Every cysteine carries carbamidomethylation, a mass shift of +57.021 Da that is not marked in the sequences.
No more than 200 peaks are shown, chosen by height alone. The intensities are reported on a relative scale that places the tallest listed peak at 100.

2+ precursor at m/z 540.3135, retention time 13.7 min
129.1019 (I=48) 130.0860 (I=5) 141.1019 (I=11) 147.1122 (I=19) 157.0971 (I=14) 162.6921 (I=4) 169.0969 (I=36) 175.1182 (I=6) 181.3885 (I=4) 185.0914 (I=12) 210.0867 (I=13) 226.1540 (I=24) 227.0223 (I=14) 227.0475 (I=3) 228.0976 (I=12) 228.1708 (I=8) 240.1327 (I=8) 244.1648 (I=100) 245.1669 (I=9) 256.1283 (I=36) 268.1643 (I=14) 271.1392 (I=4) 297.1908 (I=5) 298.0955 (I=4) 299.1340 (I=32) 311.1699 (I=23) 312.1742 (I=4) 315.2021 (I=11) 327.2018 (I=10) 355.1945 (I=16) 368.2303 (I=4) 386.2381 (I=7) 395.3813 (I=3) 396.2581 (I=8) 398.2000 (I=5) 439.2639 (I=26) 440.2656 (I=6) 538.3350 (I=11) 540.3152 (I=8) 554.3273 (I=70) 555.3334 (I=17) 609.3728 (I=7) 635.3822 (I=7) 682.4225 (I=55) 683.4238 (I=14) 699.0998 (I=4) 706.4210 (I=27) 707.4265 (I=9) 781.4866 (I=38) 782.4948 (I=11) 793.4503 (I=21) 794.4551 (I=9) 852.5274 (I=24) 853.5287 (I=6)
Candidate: APAASKAPAAPK 0.98
Chemical formula: C48H82N14O14
Monoisotopic mass: 1078.6135 Da
Explained intensity: 53%
Cleavages seen: 9 of 11
Taxon: Homo sapiens
Measured neutral mass: 1078.612 Da
Fragment matches: {"129.1019": "y1-H2O", "130.0860": "y1-NH3", "141.1019": "a2", "147.1122": "y1", "169.0969": "b2", "226.1540": "y2-H2O", "240.1327": "b3", "244.1648": "y2", "245.1669": "y2+i", "297.1908": "y3-H2O", "311.1699": "b4", "312.1742": "b4+i", "315.2021": "y3", "368.2303": "y4-H2O", "386.2381": "y4", "398.2000": "b5", "540.3152": "p^2", "554.3273": "y6", "555.3334": "y6+i", "682.4225": "y7", "683.4238": "y7+i"}

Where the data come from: The sample derives from Homo sapiens. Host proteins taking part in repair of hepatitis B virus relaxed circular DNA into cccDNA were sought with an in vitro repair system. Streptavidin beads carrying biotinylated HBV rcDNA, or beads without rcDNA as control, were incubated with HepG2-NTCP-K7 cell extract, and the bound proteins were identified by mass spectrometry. Sample conditions: strain: HepG2-NTCP-K7; material: cell extract; time: 5 min; extract: streptavidin bead pull-down, urea elution. The digest was prepared with trypsin. Note that the data were acquired on Orbitrap Exploris 480 with HCD fragmentation.